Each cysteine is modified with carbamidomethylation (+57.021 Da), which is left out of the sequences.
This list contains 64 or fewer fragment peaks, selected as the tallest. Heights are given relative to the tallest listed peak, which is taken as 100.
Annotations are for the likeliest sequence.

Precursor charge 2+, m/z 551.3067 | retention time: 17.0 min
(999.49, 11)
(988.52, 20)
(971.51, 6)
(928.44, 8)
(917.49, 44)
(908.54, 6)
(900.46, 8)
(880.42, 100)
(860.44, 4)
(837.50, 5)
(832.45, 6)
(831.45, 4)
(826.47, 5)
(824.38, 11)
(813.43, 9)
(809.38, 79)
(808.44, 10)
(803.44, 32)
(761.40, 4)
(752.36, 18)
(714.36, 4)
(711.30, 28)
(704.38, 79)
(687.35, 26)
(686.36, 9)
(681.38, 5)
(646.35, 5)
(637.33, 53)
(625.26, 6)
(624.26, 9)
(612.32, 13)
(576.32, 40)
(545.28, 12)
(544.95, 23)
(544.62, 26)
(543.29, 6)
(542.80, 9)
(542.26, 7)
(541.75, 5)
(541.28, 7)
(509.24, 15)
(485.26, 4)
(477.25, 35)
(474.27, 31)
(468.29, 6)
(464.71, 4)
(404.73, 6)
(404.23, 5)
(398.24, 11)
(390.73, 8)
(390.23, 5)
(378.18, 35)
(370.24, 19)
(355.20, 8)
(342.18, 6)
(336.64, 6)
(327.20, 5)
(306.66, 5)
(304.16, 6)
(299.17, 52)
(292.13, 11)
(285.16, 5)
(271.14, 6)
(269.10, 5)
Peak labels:
| m/z | ion |
|---|---|
| 378.18 | y3 +CAK |
| 477.25 | y4 +V |
| 576.32 | y5 +V |
| 704.38 | y6 +Q |
| 803.44 | y7 +V |
| 917.49 | y8 +N |
| 988.52 | y9 +A |
| 299.17 | b3 +LAN |
| 398.24 | b4 +V |
| 687.35 | y6-NH3 |
| 900.46 | y8-NH3 |
| 971.51 | y9-NH3 |
| 370.24 | a4 |
| 542.80 | parent-NH3^2 |
| 285.16 | internal ANV |
| 327.20 | internal VQV |
| 342.18 | internal NVQ |
Assignment: LANVQVVCAK
Confidence: 99%
Alternatives: -
Modified residues: only the fixed ones; Molecular formula: C47H84N14O14S; Error: -2.1 ppm; Intensity explained: 41%; Cleavages seen: 7 of 9; Source protein: Large ribosomal subunit protein uL24 (rplX, Q1D764); Organism: Myxococcus xanthus; Observed mass: 1100.599 Da; Cleavage: one end was not made by the enzyme

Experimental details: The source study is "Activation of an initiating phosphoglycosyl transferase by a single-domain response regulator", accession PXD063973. Organism of origin: Myxococcus xanthus DK 1622. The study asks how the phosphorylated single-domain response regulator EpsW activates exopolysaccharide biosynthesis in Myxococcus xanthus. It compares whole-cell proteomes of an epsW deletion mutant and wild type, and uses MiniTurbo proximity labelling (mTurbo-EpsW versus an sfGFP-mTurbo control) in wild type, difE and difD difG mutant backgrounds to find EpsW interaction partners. The sample: strain: DK1622 background; material: cells. Cleaved with trypsin. The instrument in this experiment was Orbitrap Exploris 480; ions were fragmented by HCD.